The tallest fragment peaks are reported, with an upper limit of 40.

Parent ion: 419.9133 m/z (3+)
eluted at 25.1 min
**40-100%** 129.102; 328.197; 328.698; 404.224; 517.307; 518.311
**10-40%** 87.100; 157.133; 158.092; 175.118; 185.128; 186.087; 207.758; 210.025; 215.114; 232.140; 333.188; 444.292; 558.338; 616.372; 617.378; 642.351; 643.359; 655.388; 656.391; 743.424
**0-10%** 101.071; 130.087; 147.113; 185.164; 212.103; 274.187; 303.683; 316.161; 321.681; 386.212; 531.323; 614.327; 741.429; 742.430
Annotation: {"175.118": "y1", "232.140": "y2", "333.188": "y3", "404.224": "y4", "517.307": "y5", "616.372": "y6", "642.351": "b6", "321.681": "b6++", "741.429": "b7", "158.092": "y1-NH3", "215.114": "y2-NH3", "316.161": "y3-NH3", "386.212": "y4-H2O", "101.071": "Imm-Q"}
Suggested sequence: LKGQSQVLATGR
P(correct): 98%
Competing matches: n/a
Chemical formula: C53H96N18O17 | Theoretical neutral mass: 1256.7201 Da | Mass error: -1.6 ppm | Share of listed intensity explained: 39% | Precursor neutral mass: 1256.718 Da | Order not fixed by the main ion series: L1-Q6

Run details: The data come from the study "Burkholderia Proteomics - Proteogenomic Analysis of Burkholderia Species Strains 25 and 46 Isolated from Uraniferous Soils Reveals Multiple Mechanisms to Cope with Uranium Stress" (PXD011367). The sample was taken from Burkholderia sp. H5.7(2011). Sample details: strain: SRS-46; genome: SAMN08567954; material: cells; treatment: untreated (no uranium); dose: 0 µM uranium; time: 1 day; medium: 4 M medium with 0.04% yeast extract. Digested with trypsin. Acquisition was done on Q Exactive.